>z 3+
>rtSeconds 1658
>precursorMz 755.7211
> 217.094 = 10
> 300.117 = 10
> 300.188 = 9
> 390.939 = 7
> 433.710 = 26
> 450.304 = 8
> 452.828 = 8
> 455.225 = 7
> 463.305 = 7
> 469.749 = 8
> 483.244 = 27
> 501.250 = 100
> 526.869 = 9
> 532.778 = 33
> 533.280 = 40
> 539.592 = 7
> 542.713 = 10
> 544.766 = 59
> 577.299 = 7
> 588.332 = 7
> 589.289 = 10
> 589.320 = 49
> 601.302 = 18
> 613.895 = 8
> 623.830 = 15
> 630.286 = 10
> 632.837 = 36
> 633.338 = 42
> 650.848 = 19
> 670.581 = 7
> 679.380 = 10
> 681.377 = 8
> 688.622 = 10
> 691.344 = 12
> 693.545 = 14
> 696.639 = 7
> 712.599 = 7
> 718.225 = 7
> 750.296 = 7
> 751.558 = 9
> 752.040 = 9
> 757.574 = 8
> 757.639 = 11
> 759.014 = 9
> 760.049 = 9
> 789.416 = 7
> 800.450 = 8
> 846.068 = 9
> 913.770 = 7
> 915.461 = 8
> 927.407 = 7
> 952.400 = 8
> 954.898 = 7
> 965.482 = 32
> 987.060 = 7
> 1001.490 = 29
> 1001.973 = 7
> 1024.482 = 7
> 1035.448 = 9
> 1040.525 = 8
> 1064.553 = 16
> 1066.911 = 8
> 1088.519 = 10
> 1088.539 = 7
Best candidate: ANWKPGDPVVISPDVTNEQAK, 90%
PTMs: none
Molecular formula: C100H157N27O33
Calculated mass: 2264.1437 Da
Precursor error: -1.0 ppm
Share of listed intensity explained: 64%
Bond coverage: 9 of 20
Source protein: Peroxiredoxin (LOC101507526, A0A1S2YGY5)
Protein positions: 174-194
Species: Cicer arietinum
Precursor neutral mass: 2264.141 Da
Residues the ladder does not order: A1-N2, W3-P8, V15-T16, N17-K21
Marked peaks: 501.250 = y9++; 544.766 = y10++; 589.320 = b11++; 633.338 = b12++ isotope; 533.280 = b10++ isotope; 632.837 = b12++; 532.778 = b10++; 965.482 = b9; 1001.490 = y9; 483.244 = b9++; 433.710 = b8++; 650.848 = y12++; 601.302 = y11++; 1064.553 = b10; 623.830 = b12-H2O++; 300.117 = internal SPD; 589.289 = y5; 1088.519 = y10; 300.188 = internal VIS; 681.377 = b13++; 1040.525 = y19++; 1088.539 = y20-H2O++; 789.416 = y7

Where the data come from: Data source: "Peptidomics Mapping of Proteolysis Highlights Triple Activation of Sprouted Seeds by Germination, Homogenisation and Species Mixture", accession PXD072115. The instrument used was timsTOF Pro.